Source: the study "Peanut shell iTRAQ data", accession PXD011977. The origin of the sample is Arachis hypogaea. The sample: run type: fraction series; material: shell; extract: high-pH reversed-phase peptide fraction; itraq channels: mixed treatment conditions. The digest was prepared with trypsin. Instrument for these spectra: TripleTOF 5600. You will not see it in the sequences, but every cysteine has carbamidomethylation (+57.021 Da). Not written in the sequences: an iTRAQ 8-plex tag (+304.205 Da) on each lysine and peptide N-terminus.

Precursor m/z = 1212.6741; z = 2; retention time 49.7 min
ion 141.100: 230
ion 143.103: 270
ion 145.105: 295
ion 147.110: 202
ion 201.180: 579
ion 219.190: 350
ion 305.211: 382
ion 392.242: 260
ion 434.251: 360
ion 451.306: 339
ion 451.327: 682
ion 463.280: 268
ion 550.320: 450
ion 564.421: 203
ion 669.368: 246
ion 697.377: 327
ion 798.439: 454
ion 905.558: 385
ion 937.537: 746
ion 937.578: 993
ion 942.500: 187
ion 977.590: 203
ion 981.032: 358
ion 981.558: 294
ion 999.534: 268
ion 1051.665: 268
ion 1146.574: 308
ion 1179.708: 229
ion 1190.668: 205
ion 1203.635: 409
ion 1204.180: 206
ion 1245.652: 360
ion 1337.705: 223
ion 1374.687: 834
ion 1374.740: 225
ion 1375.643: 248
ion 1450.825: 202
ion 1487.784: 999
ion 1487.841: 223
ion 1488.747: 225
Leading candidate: SASFTSGGFVEIPEFLK, almost certain
Mods: only the fixed ones; Monoisotopic mass: 2423.3198 Da; Precursor mass error: +5.7 ppm; Observed mass: 2423.334 Da; Order not fixed by the main ion series: S6-G7, P13-L16
Fragment annotation:
  392.242 b1
  451.327 y1
  463.280 b2
  550.320 b3
  697.377 b4
  798.439 b5
  937.578 y5
  942.500 b7
  981.558 y15^2
  999.534 b8
  1146.574 b9
  1179.708 y7
  1204.180 p-NH3^2
  1245.652 b10
  1374.687 b11
  1487.784 b12